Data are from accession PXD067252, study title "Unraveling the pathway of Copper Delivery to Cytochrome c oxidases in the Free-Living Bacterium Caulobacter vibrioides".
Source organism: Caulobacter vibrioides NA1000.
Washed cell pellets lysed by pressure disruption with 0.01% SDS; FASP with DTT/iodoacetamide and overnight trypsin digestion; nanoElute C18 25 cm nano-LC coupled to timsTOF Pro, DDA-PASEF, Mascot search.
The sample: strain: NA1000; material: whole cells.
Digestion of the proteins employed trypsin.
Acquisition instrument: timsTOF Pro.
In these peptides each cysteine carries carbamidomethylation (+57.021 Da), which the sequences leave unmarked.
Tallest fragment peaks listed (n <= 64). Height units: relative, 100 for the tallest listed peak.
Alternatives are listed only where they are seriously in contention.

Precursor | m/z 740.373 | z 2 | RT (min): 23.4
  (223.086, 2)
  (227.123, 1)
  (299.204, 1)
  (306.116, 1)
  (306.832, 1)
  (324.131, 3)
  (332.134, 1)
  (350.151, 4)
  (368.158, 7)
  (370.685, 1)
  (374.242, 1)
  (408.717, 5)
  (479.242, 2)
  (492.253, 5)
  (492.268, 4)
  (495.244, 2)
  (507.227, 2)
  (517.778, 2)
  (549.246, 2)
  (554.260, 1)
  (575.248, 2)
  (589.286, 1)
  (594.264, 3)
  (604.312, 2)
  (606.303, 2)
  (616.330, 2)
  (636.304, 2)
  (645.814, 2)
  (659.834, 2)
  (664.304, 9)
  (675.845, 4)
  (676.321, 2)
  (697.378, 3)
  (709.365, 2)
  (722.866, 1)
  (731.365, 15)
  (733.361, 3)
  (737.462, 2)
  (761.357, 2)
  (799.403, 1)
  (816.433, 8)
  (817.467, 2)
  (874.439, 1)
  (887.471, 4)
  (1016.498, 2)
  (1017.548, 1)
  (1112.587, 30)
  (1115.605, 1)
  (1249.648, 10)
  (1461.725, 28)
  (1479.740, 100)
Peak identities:
y4+: 492.253
y5+ +N: 606.303
y7+ +PL: 816.433
y7++: 408.717
y8+ +A: 887.471
y10+ +PQ: 1112.587
y11+ +H: 1249.648
y12++ +T: 675.845
b3+ +ETH: 368.158
b6+ +PQA: 664.304
b7+ +P: 761.357
b8+ +L: 874.439
y7-NH3+: 799.403
b3-H2O+: 350.151
b5-H2O+: 575.248
a7+: 733.361
precursor-H2O++: 731.365
precursor+: 1479.740
Assignment: ETHPQAPLNPYGR [near certain]
Formula: C65H98N20O20
Bond coverage: 8 of 12
Protein match: UDP-glucose 4-epimerase (CCNA_00090, A0A0H3C4G6)
Residues: 131-143
Species: Caulobacter vibrioides
Neutral mass: 1478.731 Da